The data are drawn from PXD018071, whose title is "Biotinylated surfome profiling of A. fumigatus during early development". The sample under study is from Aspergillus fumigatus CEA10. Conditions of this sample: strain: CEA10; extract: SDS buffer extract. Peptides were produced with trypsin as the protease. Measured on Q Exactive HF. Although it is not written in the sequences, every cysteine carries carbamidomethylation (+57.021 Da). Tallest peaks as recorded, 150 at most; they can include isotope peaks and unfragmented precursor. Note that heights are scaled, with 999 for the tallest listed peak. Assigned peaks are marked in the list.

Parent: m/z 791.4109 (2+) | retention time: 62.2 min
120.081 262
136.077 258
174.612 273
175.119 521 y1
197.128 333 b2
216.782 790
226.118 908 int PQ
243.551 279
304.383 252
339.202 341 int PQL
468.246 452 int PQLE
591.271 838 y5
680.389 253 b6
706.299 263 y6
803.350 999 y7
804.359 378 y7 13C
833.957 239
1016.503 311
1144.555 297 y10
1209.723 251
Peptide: VPQLEIVPN(deam)SAEER - 99%
Elemental formula: C68H112N18O25; Calculated mass: 1580.8046 Da; Mass error: +1.7 ppm; Share of listed intensity explained: 66%; Cleavages seen: 7 of 13; Organism: Bos taurus